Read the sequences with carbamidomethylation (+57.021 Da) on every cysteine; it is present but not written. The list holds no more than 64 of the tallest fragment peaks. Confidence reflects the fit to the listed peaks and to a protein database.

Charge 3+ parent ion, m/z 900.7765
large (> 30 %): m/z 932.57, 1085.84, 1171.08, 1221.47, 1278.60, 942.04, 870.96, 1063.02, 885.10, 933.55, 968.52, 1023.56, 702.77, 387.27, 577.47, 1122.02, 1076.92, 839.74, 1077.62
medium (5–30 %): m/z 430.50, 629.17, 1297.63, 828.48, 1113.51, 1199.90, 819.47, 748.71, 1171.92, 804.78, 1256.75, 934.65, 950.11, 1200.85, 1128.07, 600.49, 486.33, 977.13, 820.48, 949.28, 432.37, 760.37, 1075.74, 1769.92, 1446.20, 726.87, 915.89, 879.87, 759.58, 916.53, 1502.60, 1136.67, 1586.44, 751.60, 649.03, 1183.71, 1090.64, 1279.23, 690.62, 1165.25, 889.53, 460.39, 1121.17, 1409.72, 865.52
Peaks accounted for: 430.50 -> y4; 432.37 -> a5; 460.39 -> b5; 577.47 -> y5; 600.49 -> y11^2; 629.17 -> y12^2; 690.62 -> y6; 702.77 -> y13^2; 751.60 -> b15^2; 759.58 -> y14^2; 819.47 -> b9; 828.48 -> b17^2; 839.74 -> y15^2; 885.10 -> b18^2; 932.57 -> y8; 933.55 -> y8 13C; 949.28 -> b19^2; 977.13 -> y18^2; 1023.56 -> b11; 1085.84 -> y20^2; 1121.17 -> y21^2; 1183.71 -> b12; 1199.90 -> y11; 1200.85 -> y11 13C; 1221.47 -> b24^2; 1256.75 -> y12; 1297.63 -> b13
Rank 1: VGGFVAGCAGFCNM[+15.9949]GPGIQNLFGLLK, high
Modifications: oxidation on M14 | Theoretical neutral mass: 2699.3022 Da | Bond coverage: 16 of 25 | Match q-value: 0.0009 | Species: Acanthamoeba castellanii | Order taken from the database: V1-V5, G7-C8, G10-F11, P16-G17, G23-L24, L25-K26

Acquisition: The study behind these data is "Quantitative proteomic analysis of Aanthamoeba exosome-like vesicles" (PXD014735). Species of origin: Acanthamoeba castellanii. The sample: strain: ATCC 30010; material: extracellular vesicles from culture supernatant; medium: PYG medium (proteose peptone yeast extract glucose); extract: exosome-like vesicle protein, trypsin digest, desalted. Protein cleavage by trypsin. The peptide ions were fragmented by CID; the mass spectrometer was LTQ Orbitrap. Fragments were measured at unit resolution, so match them within 0.5 m/z.